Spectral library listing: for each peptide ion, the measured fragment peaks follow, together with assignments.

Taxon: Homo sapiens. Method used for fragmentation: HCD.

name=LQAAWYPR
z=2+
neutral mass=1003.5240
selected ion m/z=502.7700
Peak m/z  height    assignment
891.450   6         y7
874.423   14        y7-NH3
860.440   3
793.427   3
791.447   7
790.453   8
789.444   1
764.533   1
763.389   100       y6
719.354   1
718.360   3
692.352   30        y5
690.403   3
689.398   1
676.376   8
621.315   26        y4
560.357   4
559.357   1
543.306   1
513.314   14
500.756   4
491.755   3
461.219   5
447.275   3
446.273   1
440.194   1
437.223   14
435.235   19        y3
430.725   51
418.209   5         y3-NH3
414.706   3
412.198   1
400.231   31
389.163   1
383.205   3
348.135   15
329.159   6         internal AAW
322.154   3
320.140   13
313.187   9         b3
299.062   6
272.172   15        y2
258.125   2         internal AW
255.145   15        y2-NH3
242.150   29        b2
226.123   1
225.123   11        b2-NH3
213.160   3
212.140   1
208.097   7
200.103   2         internal QA
187.087   4
185.165   6
175.119   12        y1
159.092   16        imm. W
159.077   3
158.092   5         y1-NH3
157.076   3
136.076   4         imm. Y
131.118   22
131.082   3
130.066   3
129.103   3
120.081   3
Est. probability: 99%

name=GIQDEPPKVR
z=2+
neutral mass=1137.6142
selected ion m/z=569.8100
Peak m/z  height    assignment
968.516   19        y8
951.491   9         y8-NH3
950.510   3         y8-H2O
840.459   45        y7
796.295   4
781.916   2
781.372   3
727.323   9
725.431   26        y6
713.345   9
707.423   3         y6-H2O
668.258   11
667.256   4
641.325   4
639.299   9
598.286   3
596.388   100       y5
585.284   3
579.362   3         y5-NH3
552.287   3
499.334   12        y4
498.219   2
490.744   3
484.762   22        y8++
475.757   41        y8-H2O++
470.722   3
470.264   4
467.245   5
452.251   2         internal EPPK
414.200   2         b4
413.130   3
393.784   2
383.189   2
373.135   9         internal QDE
357.173   2
355.196   9
355.125   3         internal QDE-H2O
354.214   9         y6-H2O++
341.219   29
339.202   13
337.185   2
327.204   9
323.206   4         internal PPK
302.098   2
299.171   12        b3
298.698   13        y5++
274.190   2         y2
258.145   2
244.166   15
244.093   19        internal QD
242.150   11        internal IQ
242.114   10
227.066   4
226.154   3         internal PK
226.083   3
193.098   2
188.871   2
185.092   7
175.119   11        y1
171.113   12        b2
157.097   11
147.113   3
143.118   36        a2
129.103   2
Est. probability: 90%